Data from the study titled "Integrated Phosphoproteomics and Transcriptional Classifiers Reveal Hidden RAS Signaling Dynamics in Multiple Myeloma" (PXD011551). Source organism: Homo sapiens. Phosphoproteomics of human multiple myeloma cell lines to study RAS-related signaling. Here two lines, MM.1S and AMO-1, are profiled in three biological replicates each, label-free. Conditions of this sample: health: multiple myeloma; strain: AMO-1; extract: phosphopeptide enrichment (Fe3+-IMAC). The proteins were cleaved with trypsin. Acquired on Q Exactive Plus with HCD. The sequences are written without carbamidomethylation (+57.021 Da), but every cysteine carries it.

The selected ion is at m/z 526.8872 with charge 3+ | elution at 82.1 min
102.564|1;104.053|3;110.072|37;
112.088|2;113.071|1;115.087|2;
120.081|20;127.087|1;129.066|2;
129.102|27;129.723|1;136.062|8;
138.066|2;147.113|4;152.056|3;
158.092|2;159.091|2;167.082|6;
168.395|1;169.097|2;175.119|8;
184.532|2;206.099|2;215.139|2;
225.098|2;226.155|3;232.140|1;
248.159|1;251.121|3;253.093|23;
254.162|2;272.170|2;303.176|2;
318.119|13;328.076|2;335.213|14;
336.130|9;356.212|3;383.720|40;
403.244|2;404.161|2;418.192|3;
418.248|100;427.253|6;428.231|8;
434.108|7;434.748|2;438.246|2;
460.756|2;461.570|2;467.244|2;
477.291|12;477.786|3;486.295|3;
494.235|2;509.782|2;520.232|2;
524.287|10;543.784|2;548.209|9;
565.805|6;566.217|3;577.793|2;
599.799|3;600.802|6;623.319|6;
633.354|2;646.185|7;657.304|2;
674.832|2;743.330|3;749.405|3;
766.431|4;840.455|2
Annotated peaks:
y(1)	175.119
y(3)	303.176
y(6)++	335.213
y(8)++	467.244
b(2)	253.093
b(3)	434.108
b(5)	646.185
y(1)-NH3	158.092
y(8)-H3PO4++	418.248
y(10)-H3PO4++	524.287
b(3)-H3PO4	336.130
b(5)-H3PO4	548.209
a(2)	225.098
p-H3PO4+++	494.235
int(GA)	129.066
imm(H)	110.072
imm(R-NH3)	112.088
ID: HDT(ph)PDPS(ph)PLRGAR
Probability correct: 0.99
Protein's organism: Homo sapiens | Observed mass: 1577.640 Da | Order taken from the database: H1-D2, P4-D5, P6-S7, P8-R10, G11-A12